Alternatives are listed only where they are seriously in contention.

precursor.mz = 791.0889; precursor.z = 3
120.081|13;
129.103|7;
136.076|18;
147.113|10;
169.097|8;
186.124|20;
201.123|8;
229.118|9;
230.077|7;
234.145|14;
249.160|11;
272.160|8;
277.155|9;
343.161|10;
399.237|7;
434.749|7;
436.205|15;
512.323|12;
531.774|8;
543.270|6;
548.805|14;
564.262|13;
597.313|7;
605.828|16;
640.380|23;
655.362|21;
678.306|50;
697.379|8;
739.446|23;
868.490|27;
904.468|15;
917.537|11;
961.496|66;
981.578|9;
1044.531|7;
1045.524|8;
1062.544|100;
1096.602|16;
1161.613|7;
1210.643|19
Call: VNK[+57.0215]LQVELDNVTGLLNQSDSK [favoured] / [+57.0215]-VNKLQVELDNVTGLLNQSDSK [outside chance]
The peaks do not settle the modification site.
Peaks accounted for (first sequence): y1+ +K 147.113, y2+ +S 234.145, y4+ +SD 436.205, y5+ +Q 564.262, y6+ +N 678.306, y8+ +LL 904.468, y9+ +G 961.496, y10+ +T 1062.544, y10++ 531.774, y11+ +V 1161.613, b3+ +VNK[+57.0215] 399.237, b4+ +L 512.323, b5+ +Q 640.380, b6+ +V 739.446, b7+ +E 868.490, b7++ 434.749, b8+ +L 981.578, b9+ +D 1096.602, b9++ 548.805, b10+ +N 1210.643, b10++ 605.828, b11++ +V 655.362, y1-H2O+ 129.103, y10-H2O+ 1044.531, y10-NH3+ 1045.524, b10-NH3++ 597.313, a2+ 186.124, int(VT) 201.123, int(VE) 229.118, int(DN) 230.077, int(TGL) 272.160, int(LDN) 343.161

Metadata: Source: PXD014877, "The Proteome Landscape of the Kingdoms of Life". Cleaved with trypsin. Run on Q Exactive, fragmented with HCD.